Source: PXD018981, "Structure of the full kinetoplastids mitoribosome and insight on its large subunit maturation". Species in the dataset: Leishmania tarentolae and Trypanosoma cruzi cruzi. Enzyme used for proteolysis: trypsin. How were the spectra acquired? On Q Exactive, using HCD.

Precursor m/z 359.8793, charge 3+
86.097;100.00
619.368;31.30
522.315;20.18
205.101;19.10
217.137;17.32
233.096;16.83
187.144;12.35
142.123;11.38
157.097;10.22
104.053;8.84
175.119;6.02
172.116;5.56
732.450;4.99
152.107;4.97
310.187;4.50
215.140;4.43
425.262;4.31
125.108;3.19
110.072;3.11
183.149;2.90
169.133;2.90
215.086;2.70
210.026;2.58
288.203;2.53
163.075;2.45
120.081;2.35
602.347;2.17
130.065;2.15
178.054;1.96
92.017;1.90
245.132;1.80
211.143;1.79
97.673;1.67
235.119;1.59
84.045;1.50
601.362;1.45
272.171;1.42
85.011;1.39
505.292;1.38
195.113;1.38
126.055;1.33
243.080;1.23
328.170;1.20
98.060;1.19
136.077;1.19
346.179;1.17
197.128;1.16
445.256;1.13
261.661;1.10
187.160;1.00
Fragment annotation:
| m/z | ion |
|---|---|
| 86.097 | Imm-L/I |
| 104.053 | Imm-M |
| 110.072 | Imm-H |
| 175.119 | y1 |
| 183.149 | internal LP-CO |
| 187.144 | a2 |
| 195.113 | internal PP |
| 197.128 | b2-H2O |
| 205.101 | internal TM-CO |
| 211.143 | internal LP |
| 215.086 | internal TM-H2O |
| 215.140 | b2 |
| 217.137 | internal ML-CO |
| 233.096 | internal TM |
| 235.119 | internal PH |
| 245.132 | internal ML |
| 261.661 | y4^2+ |
| 288.203 | y2 |
| 310.187 | y5^2+ |
| 328.170 | b3-H2O |
| 346.179 | b3 |
| 425.262 | y3 |
| 445.256 | internal LPPH |
| 505.292 | y4-NH3 |
| 522.315 | y4 |
| 602.347 | y5-NH3 |
| 619.368 | y5 |
| 732.450 | y6 |
Call: LTMLPPHIR
Confidence: 0.99
Calculated mass: 1076.6165 Da; Mass error: -0.4 ppm; Explained intensity: 81%; Bond coverage: 7 of 8; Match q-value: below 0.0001; Source protein: Large ribosomal subunit protein uL4m (LtaPh_1112600, A0A640KBE3); Protein positions: 367-375